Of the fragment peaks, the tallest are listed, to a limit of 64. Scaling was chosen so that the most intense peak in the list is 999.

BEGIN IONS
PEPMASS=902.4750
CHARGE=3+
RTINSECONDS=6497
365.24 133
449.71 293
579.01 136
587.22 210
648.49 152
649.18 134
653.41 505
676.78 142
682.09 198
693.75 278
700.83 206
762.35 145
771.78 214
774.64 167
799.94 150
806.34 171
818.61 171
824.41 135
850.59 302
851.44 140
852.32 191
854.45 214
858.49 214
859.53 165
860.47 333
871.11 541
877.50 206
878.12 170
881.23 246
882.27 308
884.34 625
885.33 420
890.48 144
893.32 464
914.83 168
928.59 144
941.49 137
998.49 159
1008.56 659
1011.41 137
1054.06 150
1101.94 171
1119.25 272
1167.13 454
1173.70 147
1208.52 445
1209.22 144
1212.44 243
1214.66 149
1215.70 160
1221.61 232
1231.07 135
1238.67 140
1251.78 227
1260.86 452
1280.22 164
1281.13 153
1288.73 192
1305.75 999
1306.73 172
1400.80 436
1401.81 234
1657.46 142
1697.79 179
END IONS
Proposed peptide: [+57.0215]-KPADLQNLAPGTHPPFITFNNEVK
Conf.: 60%
Other candidates: K[+57.0215]PADLQNLAPGTHPPFITFNNEVK [30%]
The peaks do not settle the modification site.
Fragment assignments for the first candidate: [(700.83, "b13++"), (824.41, "b7"), (941.49, "y17++"), (998.49, "y18++"), (1008.56, "b9"), (1119.25, "y20++"), (1208.52, "y10"), (1212.44, "y22++"), (1221.61, "b22-H2O++"), (1231.07, "b22++"), (1251.78, "y23-H2O++"), (1260.86, "y23++"), (1280.22, "b23++"), (1288.73, "y11-NH3"), (1305.75, "y11"), (1306.73, "y11 M+1"), (1400.80, "b13"), (1401.81, "b13 M+1"), (1697.79, "y15")]

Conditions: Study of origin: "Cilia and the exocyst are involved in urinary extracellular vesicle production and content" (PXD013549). Sample: Canis lupus familiaris. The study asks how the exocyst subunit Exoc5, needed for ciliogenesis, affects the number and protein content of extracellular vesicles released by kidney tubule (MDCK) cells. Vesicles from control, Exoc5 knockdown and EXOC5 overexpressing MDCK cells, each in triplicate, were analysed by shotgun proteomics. Recorded for this sample: strain: MDCK; material: extracellular vesicles from conditioned medium; medium: MEM with 5% exosome-depleted FBS; extract: ultracentrifugation pellet, tryptic digest. Digested with trypsin. Tandem mass spectra were obtained on LTQ Orbitrap Elite. The fragment scans are low resolution (about ±0.5 m/z).